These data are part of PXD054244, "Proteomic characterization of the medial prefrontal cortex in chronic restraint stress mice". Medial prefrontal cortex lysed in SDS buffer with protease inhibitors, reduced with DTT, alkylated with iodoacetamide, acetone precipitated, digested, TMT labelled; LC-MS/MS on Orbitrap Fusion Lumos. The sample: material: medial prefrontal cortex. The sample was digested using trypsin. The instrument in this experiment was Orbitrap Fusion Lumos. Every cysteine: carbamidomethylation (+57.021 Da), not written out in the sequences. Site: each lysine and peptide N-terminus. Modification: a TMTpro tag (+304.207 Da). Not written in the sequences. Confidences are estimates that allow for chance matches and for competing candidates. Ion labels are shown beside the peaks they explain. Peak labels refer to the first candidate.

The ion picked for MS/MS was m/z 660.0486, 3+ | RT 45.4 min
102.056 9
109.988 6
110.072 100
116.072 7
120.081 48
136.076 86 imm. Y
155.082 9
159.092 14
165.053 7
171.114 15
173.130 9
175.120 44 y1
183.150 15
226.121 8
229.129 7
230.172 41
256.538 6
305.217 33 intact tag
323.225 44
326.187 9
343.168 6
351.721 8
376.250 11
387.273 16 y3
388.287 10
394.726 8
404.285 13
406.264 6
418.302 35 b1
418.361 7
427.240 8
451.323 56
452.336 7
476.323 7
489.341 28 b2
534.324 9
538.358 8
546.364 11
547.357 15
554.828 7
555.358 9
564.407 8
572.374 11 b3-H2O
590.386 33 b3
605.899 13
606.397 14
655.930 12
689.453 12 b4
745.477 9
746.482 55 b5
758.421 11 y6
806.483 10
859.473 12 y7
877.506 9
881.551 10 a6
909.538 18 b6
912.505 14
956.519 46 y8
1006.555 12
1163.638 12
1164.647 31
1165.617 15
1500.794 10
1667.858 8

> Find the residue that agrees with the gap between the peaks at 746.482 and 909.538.
The residue matching the gap of 163.056 is tyrosine (Y), residue mass 163.063.

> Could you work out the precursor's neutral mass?
Applying (m/z − 1.00728) × 3 yields 1977.124 Da.

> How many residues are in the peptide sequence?
A total of 15 residues.

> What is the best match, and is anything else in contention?
IATVGYLPTQQDVLR
Estimated confidence: 99%
Other contenders: n/a

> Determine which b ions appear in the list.
b1, b2, b3, b4, b5 and b6.

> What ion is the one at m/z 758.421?
m/z 758.421 is y6: the last 6 residues (QQDVLR), charge 1+.